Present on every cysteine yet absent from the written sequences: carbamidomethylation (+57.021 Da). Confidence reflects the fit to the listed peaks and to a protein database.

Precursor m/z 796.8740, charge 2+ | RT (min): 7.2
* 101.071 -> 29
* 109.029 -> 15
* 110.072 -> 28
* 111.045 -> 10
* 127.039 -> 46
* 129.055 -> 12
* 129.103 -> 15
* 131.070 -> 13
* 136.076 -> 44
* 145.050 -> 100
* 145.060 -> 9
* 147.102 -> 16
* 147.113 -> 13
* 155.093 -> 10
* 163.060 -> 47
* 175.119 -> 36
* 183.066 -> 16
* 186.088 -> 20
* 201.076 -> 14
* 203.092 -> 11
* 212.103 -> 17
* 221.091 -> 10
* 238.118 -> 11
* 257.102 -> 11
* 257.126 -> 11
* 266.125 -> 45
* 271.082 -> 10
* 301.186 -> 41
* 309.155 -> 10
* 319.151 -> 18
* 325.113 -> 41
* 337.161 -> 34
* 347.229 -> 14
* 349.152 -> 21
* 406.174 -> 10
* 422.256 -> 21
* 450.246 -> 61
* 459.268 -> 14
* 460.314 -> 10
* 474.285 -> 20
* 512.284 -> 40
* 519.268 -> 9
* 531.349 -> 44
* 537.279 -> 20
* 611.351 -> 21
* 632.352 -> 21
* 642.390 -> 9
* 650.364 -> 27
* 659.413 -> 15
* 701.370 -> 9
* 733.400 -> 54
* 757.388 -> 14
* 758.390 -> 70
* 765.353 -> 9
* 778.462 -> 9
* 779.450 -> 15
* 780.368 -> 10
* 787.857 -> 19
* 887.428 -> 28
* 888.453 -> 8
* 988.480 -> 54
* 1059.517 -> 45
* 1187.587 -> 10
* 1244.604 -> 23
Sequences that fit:
1. YGQGQATEGGGQGQVR [99%]
Mods: none | Calculated monoisotopic mass: 1591.7339 Da | Matched intensity: 27% | Bond coverage: 10 of 15 | From protein: Uncharacterized protein (CHLRE_06g289600v5, A0A2K3DQB5) | Organism: Chlamydomonas reinhardtii | Precursor neutral mass: 1591.733 Da | Order taken from the database: Y1-G2, G10-Q12, G13-V15
Matched peaks: 758.390 is y8+, 988.480 is y10+, 1059.517 is y11+, 136.076 is Y immonium, 175.119 is y1+, 101.071 is Q immonium, 887.428 is y9+, 1244.604 is y13+, 349.152 is b3+, 459.268 is y4+, 257.126 is int. GQA, 1187.587 is y12+, 406.174 is b4+, 221.091 is b2+, 701.370 is y7+

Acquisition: The specimen is from Chlamydomonas reinhardtii. Conditions of this sample: strain: 21gr (CC-1690, mt+); genotype: wild type; material: cilia. The proteins had been digested by trypsin. Fragmentation by HCD; spectra measured on Q Exactive HF.